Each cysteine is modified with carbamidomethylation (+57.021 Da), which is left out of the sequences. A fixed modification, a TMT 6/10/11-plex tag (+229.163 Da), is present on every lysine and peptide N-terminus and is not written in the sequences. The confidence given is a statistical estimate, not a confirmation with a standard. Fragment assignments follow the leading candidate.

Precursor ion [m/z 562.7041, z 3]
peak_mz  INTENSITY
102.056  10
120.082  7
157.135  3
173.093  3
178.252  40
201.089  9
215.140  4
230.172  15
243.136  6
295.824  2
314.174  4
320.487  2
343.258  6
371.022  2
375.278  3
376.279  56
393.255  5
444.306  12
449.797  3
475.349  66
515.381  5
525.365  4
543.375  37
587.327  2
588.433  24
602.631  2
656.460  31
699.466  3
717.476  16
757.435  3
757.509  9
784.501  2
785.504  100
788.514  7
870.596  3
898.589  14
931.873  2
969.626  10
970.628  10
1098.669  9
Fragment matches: y1 +K at 376.279 | y2 +V at 475.349 | y3 +L at 588.433 | y4 +E at 717.476 | y5 +A at 788.514 | b1 +L at 343.258 | b2 +T at 444.306 | b3 +V at 543.375 | b4 +L at 656.460 | b5 +E at 785.504 | b6 +L at 898.589 | b7 +A at 969.626 | b8 +E at 1098.669 | y4-H2O at 699.466 | b3-H2O at 525.365 | a3 at 515.381 | a5 at 757.509 | a6 at 870.596 | int. AE-CO at 173.093 | int. AE at 201.089 | int. LE-CO at 215.140 | int. LE at 243.136 | int. ELA at 314.174 | Imm-E at 102.056 | intact tag at 230.172 | b7 isotope at 970.628
Best match: LTVLELAELVK [secure]
Modified residues: only the fixed ones
Formula: C73[13C]8H142N14[15N]2O21
Backbone bonds with an ion: 10 of 10
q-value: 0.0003
Cleavage: one end was not made by the enzyme
Stretches of unproven order: none

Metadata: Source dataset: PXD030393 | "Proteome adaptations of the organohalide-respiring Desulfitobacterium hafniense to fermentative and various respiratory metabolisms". Source species: Desulfitobacterium hafniense DCB-2. The peptides result from digestion with trypsin. MS/MS on Orbitrap Fusion Lumos, fragmentation by HCD.